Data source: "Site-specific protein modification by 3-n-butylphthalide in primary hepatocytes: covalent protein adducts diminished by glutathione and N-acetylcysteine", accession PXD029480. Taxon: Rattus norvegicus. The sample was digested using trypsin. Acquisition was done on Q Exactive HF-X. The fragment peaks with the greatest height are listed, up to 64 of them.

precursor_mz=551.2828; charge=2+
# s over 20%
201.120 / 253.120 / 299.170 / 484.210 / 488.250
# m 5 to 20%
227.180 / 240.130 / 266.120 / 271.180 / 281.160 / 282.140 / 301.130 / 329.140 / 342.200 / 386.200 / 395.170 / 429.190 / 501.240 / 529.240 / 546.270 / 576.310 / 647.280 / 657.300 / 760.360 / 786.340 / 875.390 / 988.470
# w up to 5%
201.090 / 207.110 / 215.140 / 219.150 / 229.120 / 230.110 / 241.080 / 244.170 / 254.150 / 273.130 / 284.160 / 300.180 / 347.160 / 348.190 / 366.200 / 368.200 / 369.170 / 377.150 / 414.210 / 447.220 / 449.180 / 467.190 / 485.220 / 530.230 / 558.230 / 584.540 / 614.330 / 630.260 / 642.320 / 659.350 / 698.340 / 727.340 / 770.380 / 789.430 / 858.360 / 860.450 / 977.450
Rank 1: ILDIYHQEA
Confidence: 0.99
Mods: none
Formula: C50H76N12O16
Calculated monoisotopic mass: 1100.5502 Da
Cleavages seen: 6 of 8
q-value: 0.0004
Protein: Carbamoyl-phosphate synthase [ammonia], mitochondrial (Cps1, P07756)
Neutral mass: 1100.551 Da
Ions assigned: y4 484.210 | y7 875.390 | b3 342.200 | y3-H2O 329.140 | y7-H2O++ 429.190 | y5 647.280 | y8 988.470 | y6 760.360 | y3 347.160 | y7-NH3 858.360 | y2-H2O 201.090 | y5-NH3 630.260 | y4-NH3 467.190